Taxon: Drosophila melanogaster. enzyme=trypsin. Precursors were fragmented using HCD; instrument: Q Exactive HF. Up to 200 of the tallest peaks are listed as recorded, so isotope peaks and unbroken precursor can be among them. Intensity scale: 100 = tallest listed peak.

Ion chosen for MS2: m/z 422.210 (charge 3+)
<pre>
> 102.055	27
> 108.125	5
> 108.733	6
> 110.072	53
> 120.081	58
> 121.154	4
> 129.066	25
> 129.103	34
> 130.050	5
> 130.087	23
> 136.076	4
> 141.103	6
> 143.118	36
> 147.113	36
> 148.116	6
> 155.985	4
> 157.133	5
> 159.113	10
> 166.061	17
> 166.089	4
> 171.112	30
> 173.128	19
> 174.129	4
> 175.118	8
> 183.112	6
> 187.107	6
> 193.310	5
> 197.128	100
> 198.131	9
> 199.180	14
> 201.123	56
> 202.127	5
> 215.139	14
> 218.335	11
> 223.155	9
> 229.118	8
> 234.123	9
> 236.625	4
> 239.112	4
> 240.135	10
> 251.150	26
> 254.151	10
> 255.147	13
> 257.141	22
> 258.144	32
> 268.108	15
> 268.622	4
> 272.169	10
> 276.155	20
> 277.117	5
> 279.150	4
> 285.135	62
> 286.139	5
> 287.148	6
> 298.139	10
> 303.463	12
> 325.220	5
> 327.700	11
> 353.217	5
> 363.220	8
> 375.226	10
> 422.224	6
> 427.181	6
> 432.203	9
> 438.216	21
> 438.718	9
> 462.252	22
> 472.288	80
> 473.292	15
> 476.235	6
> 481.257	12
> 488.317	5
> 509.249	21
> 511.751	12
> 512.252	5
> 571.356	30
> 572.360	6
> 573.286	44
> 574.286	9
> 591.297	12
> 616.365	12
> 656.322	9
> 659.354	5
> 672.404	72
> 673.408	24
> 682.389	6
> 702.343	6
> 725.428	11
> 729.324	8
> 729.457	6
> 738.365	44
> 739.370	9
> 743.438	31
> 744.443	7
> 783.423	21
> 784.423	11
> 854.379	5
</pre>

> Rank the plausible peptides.
EIFHFESVEK
Assignment confidence: fairly confident, 90%

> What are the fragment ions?
120.081 = Imm-F, 110.072 = Imm-H, 738.365 = y6+, 573.286 = y5-H2O+, 147.113 = y1+, 129.103 = y1-H2O+, 258.144 = y2-H2O+, 102.055 = a1+, 130.087 = y1-NH3+, 462.252 = y4+, 509.249 = b4-H2O+, 438.216 = y7++, 276.155 = y2+, 215.139 = a2+, 511.751 = y8++, 591.297 = y5+, 375.226 = y3+, 656.322 = b5-H2O+, 739.370 = y6+ M+1, 432.203 = int(FHF), 574.286 = y5-H2O+ M+1, 438.718 = y7++ M+1, 148.116 = y1+ M+1, 287.148 = y5-H2O++, 512.252 = y8++ M+1
Probably mixed in: VATVSLPR [z=2] - 171.112 = b2+, 175.118 = y1+, 272.169 = y2+, 472.288 = y4+, 571.356 = y5+, 672.404 = y6+, 743.438 = y7+